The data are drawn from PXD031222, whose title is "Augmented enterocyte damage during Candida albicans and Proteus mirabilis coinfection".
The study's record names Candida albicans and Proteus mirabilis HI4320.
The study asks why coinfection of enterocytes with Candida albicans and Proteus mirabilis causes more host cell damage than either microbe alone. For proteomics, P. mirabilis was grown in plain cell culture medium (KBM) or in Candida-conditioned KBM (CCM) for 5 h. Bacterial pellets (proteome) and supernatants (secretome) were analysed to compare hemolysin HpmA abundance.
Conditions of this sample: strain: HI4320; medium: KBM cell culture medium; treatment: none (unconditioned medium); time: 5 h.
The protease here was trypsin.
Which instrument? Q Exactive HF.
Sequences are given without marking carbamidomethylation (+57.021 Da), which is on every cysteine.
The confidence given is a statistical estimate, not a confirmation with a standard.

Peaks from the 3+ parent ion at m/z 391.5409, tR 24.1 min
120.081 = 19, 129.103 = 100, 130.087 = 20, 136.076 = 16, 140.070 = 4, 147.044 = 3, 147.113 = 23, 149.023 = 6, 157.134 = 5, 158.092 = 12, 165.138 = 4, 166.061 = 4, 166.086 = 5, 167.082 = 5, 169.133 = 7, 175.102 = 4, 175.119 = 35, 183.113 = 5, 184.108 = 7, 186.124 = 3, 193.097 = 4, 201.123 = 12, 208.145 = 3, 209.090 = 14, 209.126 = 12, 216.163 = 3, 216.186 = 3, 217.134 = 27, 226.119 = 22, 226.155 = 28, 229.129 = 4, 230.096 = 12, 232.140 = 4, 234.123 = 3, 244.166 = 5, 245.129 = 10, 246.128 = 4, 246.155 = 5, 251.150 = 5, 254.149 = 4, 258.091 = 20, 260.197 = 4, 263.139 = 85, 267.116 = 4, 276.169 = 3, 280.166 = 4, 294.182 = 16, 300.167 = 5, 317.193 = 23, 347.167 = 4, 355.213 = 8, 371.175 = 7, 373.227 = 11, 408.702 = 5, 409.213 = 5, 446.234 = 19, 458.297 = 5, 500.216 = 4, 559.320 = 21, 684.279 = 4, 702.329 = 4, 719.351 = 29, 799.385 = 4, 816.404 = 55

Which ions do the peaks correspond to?
y7 at 816.40 | y1 at 175.12 | y6 at 719.35 | y3 at 317.19 | y5 at 559.32 | y4 at 446.23 | y1-NH3 at 158.09 | a2 at 201.12 | internal PCL at 371.18 | y3-NH3 at 300.17 | y2 at 246.16 | y7²⁺ at 408.70 | y5²⁺ at 280.17 | y2-NH3 at 229.13 | internal PCLE at 500.22 | y6-NH3 at 702.33

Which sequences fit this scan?
LDKPCLEAAR
Confidence: 99%
Close rivals: none

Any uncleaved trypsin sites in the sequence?
Missed cleavages: none.

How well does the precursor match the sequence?
By calculation the m/z is 391.5413, which means an error of -0.9 ppm.

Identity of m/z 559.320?
That's y5 at m/z 559.320, in other words the last 5 residues (LEAAR), charge 1+.